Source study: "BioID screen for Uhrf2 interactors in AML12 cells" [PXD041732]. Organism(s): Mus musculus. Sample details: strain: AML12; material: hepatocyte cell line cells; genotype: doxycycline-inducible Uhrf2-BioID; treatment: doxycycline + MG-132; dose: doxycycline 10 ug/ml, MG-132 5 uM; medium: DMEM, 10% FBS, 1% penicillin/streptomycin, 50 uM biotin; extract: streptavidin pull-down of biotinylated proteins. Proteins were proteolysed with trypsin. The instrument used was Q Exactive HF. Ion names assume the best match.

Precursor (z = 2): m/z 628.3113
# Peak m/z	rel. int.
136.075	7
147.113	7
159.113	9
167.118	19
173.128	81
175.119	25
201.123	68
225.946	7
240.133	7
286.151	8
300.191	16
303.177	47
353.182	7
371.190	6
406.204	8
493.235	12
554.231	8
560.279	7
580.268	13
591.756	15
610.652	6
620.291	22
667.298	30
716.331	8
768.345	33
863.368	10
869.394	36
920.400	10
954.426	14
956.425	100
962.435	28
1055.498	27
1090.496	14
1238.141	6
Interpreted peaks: 173.13 a2, 175.12 y1, 201.12 b2, 300.19 b3, 406.20 y4, 493.24 y5, 580.27 y6, 667.30 y7, 768.35 y8, 869.39 y9, 956.43 y10, 1055.50 y11
Hits:
- SLVSTTSSSGSSR - 0.99
Modifications: none; Molecular formula: C48H86N16O23; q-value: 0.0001; Order not fixed by the main ion series: S1-L2, G10-S12